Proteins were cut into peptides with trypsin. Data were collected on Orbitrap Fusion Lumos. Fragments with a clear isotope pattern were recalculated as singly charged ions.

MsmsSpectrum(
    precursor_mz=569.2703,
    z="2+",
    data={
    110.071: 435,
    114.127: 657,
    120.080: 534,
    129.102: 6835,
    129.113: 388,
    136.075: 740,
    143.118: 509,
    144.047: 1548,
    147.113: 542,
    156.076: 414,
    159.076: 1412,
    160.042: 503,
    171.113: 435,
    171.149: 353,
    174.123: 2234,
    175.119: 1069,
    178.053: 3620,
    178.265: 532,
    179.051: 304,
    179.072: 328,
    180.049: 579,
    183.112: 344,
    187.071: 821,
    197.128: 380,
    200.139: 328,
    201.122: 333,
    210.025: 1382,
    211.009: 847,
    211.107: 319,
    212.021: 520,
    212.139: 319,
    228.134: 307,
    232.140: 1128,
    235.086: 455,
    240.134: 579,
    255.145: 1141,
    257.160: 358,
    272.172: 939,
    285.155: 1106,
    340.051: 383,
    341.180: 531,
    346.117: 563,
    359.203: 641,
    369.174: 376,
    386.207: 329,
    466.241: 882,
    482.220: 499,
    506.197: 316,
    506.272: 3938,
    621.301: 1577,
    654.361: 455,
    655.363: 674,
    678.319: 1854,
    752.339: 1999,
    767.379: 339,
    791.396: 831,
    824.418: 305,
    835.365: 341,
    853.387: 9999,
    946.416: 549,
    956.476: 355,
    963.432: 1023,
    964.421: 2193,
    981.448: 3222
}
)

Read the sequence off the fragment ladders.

Precursor record: m/z 569.2703 | charge 2+ | neutral mass 1136.526 Da.

Take water plus a proton (19.018) as the start and read the y series from the C-terminus:
y1 175.119: +156.101 = R
y2 272.172: +97.053 = P
y3 359.203: +87.031 = S
y4 506.272: +147.069 = F
y5 621.301: +115.029 = D
y6 752.339: +131.038 = M
y7 853.387: +101.048 = T
y8 981.448: +128.061 = Q
The whole peptide (MH+) lies 156.09 above the last y ion, matching V with the terminal +57.02

The b series goes from the N-terminus, and its starting value is a proton (1.007):
b2 285.155: +284.148 = a mass that would fit Q + R
b3 386.207: +101.052 = T
b 963.432: +577.225 = an unread stretch
Taking water and the last b ion from MH+ leaves 156.09 = R

Result: (cam)-VQTMDFSPR, 1136.528 Da (calculated).

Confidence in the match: 0.90
Matched peaks: 853.387 y7, 129.102 a1, 506.272 y4, 981.448 y8, 964.421 y8-NH3, 752.339 y6, 621.301 y5, 255.145 y2-NH3, 285.155 b2, 175.119 y1, 963.432 b8, 272.172 y2, 359.203 y3, 120.080 imm. F, 482.220 y8-H2O²⁺, 129.113 imm. R, 369.174 b3-NH3, 257.160 a2, 386.207 b3